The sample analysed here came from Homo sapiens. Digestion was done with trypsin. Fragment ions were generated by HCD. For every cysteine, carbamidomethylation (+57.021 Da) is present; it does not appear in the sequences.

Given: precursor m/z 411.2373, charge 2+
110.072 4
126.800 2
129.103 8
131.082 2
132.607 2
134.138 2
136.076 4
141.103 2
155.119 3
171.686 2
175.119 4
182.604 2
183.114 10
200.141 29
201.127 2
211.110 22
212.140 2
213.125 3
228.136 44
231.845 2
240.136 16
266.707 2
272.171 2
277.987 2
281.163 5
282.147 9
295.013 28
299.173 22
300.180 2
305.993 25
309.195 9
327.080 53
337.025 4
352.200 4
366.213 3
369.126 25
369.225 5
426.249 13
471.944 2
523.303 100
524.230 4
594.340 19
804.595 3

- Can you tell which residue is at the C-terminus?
  It is arginine (R).

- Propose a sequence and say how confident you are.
  NLAPGPPR, confident

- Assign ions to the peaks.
  175.119: y1
200.141: a2
211.110: b2-NH3
228.136: b2
272.171: y2
281.163: b3-H2O
282.147: b3-NH3
299.173: b3
352.200: y3-NH3
369.225: y3
426.249: y4
523.303: y5
594.340: y6

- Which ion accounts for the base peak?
  At m/z 523.303 the ion is y5, which denotes the last 5 residues (PGPPR), charge 1+.